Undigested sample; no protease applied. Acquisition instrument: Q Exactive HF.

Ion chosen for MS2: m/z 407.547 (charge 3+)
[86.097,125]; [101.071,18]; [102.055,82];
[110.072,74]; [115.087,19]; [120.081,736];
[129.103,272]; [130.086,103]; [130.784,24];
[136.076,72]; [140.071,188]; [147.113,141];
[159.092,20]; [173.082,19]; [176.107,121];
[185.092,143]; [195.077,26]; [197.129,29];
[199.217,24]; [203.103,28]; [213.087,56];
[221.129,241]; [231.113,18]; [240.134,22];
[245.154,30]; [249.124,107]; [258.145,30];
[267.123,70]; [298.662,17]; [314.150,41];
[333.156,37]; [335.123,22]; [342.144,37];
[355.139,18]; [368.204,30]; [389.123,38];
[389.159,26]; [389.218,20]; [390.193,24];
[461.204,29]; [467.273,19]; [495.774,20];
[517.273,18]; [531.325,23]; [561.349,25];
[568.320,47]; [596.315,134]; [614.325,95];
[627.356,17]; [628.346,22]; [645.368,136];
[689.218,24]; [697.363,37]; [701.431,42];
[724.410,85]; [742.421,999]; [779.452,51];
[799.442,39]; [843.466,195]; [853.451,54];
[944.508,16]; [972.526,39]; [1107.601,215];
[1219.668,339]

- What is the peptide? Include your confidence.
  ETFTPNRVEK [near certain, 99%]

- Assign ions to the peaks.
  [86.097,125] none; [101.071,18] none; [102.055,82] a1;
[110.072,74] none; [115.087,19] none; [120.081,736] F immonium;
[129.103,272] y1-H2O; [130.086,103] y1-NH3; [130.784,24] none;
[136.076,72] none; [140.071,188] none; [147.113,141] y1;
[159.092,20] none; [173.082,19] none; [176.107,121] none;
[185.092,143] none; [195.077,26] none; [197.129,29] none;
[199.217,24] none; [203.103,28] a2; [213.087,56] b2-H2O;
[221.129,241] internal TF-CO; [231.113,18] internal TF-H2O; [240.134,22] none;
[245.154,30] none; [249.124,107] internal TF; [258.145,30] y2-H2O;
[267.123,70] none; [298.662,17] none; [314.150,41] none;
[333.156,37] none; [335.123,22] none; [342.144,37] none;
[355.139,18] none; [368.204,30] internal PNR; [389.123,38] none;
[389.159,26] none; [389.218,20] none; [390.193,24] none;
[461.204,29] b4-H2O; [467.273,19] internal PNRV; [495.774,20] y8^2;
[517.273,18] none; [531.325,23] y4; [561.349,25] none;
[568.320,47] none; [596.315,134] internal PNRVE; [614.325,95] none;
[627.356,17] y5-H2O; [628.346,22] y5-NH3; [645.368,136] y5;
[689.218,24] none; [697.363,37] none; [701.431,42] none;
[724.410,85] y6-H2O; [742.421,999] y6; [779.452,51] none;
[799.442,39] none; [843.466,195] y7; [853.451,54] none;
[944.508,16] none; [972.526,39] y8-H2O; [1107.601,215] none;
[1219.668,339] none

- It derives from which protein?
  Mis18-binding protein 1 (MIS18BP1, Q6P0N0), residues 146 to 155.

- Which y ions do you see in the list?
  y1, y4, y5, y6, y7 and y8.